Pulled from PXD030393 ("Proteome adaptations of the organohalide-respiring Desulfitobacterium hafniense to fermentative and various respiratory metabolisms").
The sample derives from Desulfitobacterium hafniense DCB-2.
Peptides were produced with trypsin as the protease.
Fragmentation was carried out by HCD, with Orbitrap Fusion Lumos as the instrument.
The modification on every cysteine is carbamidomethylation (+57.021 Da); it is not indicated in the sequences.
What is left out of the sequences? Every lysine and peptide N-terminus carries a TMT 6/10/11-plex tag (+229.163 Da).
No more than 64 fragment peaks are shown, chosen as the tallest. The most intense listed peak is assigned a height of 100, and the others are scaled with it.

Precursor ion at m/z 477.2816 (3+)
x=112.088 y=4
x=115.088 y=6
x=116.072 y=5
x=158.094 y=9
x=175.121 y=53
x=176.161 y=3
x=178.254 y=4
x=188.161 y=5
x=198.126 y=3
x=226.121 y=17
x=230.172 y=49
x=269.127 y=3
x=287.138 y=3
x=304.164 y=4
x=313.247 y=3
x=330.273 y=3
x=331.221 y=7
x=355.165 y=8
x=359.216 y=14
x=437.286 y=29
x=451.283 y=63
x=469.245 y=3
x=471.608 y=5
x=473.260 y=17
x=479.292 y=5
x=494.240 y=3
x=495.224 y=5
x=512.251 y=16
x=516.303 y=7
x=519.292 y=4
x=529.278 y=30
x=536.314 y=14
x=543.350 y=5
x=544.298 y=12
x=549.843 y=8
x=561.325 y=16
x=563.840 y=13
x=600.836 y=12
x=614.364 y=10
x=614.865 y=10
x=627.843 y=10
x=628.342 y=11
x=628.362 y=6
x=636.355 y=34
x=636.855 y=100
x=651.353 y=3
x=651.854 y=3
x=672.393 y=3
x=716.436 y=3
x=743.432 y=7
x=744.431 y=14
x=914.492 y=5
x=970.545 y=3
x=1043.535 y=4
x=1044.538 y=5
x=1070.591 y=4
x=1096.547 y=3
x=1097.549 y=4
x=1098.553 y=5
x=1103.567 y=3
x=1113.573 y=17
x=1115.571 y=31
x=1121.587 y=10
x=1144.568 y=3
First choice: ENAKPQER
Match confidence: 99%
Other possibilities: none found
Protein: Nitrite and sulphite reductase 4Fe-4S region (Dhaf_3024, B8FZY6)
Location: 264-271
Measured neutral mass: 1428.823 Da
Peak annotations: y1 175.121 | y2 304.164 | y4 529.278 | y6^2+ 479.292 | y7^2+ 536.314 | b1 359.216 | b2 473.260 | b3 544.298 | b4^2+ 451.283 | b6^2+ 563.840 | b7^2+ 628.362 | y1-17 158.094 | y2-17 287.138 | y4-17 512.251 | a1 331.221 | a3 516.303 | precursor-17^3+ 471.608 | internal PQE 355.165 | internal NAK 543.350 | imm(R-17) 112.088 | intact tag 230.172